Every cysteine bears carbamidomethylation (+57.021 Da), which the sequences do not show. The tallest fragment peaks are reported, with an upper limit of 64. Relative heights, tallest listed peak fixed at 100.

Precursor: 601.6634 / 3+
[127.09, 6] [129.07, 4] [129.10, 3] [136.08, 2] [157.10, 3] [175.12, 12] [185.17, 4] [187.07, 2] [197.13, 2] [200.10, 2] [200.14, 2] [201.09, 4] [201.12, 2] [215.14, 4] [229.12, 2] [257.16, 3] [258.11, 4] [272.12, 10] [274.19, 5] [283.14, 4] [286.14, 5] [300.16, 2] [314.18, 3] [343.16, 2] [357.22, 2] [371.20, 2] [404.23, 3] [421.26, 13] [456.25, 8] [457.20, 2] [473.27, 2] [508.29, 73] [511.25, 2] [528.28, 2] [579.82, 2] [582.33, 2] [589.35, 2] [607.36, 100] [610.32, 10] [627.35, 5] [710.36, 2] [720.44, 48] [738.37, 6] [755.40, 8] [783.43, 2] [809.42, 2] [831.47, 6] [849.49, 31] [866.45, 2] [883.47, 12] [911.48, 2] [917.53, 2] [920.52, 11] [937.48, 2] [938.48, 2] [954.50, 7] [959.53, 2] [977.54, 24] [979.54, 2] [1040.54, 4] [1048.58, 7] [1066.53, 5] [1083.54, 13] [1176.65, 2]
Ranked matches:
1. VGDLAK[Carbamyl]QAGAEIVSFVR	probable, 90%
Modifications: carbamylation on K6; Theoretical neutral mass: 1801.9686 Da; Mass error: -0.2 ppm; Intensity explained: 90%; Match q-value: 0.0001; Protein's organism: Pseudomonas aeruginosa; Neutral mass: 1801.968 Da
Annotation: 129.07 (internal-AG); 129.10 (a2); 157.10 (b2); 175.12 (y1); 200.10 (internal-QA); 201.09 (internal-AE); 201.12 (internal-DL-CO); 229.12 (internal-DL); 257.16 (y2-NH3); 258.11 (internal-GAE); 272.12 (b3); 274.19 (y2); 286.14 (internal-GDL); 300.16 (internal-K[Carbamyl]Q); 314.18 (b6(2+)); 371.20 (internal-AK[Carbamyl]Q); 404.23 (y3-NH3); 421.26 (y3); 456.25 (b5); 508.29 (y4); 579.82 (y11-H2O(2+)); 589.35 (y5-H2O); 607.36 (y5); 610.32 (b6-NH3); 627.35 (b6); 720.44 (y6); 738.37 (b7-NH3); 755.40 (b7); 809.42 (b8-NH3); 831.47 (y7-H2O); 849.49 (y7); 866.45 (b9-NH3); 883.47 (b9); 920.52 (y8); 937.48 (b10-NH3); 938.48 (b10-NH3 iso1); 954.50 (b10); 959.53 (y9-H2O); 977.54 (y9); 1048.58 (y10); 1066.53 (b11-NH3); 1083.54 (b11); 1176.65 (y11)

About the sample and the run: This one is from Pseudomonas aeruginosa BWHPSA046. Experimental condition: strain: PAO1; material: total cell lysate; extract: streptavidin enrichment of desthiobiotin-clicked proteins. The protein sample was treated with trypsin for digestion. Data acquired on Q Exactive Plus. The peak lists were processed by MaxQuant, which moves fragments of known charge to their 1+ m/z.